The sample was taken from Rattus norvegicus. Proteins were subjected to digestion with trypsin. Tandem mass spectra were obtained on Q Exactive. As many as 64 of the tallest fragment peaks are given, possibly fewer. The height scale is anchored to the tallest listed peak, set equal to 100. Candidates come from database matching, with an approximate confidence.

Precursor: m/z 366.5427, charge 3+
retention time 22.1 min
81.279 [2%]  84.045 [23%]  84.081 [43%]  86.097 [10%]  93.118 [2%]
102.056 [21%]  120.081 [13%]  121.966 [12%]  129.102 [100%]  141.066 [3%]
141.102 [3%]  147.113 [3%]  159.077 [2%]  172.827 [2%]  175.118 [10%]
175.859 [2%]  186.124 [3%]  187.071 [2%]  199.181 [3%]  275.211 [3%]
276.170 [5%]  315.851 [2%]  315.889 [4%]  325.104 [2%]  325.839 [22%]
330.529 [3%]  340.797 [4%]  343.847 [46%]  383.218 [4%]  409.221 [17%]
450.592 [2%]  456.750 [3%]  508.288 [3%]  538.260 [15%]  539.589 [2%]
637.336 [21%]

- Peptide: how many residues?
  A total of 9 residues.

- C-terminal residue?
  R (arginine).

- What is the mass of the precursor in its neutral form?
  Evaluating 3 × (m/z − 1.00728) gives 1096.606 Da.

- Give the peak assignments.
  175.118 -> y1 +R, 409.221 -> y3 +SF, 538.260 -> y4 +E, 637.336 -> y5 +V, 383.218 -> y6²⁺ +K, 456.750 -> y7²⁺ +F, 186.124 -> b2 +GK, 84.045 -> imm. E-H2O, 84.081 -> imm. K-NH3, 102.056 -> imm. E, 120.081 -> imm. F

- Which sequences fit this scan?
  GKFKVESFR
Probability correct: 99%
Not ruled out: none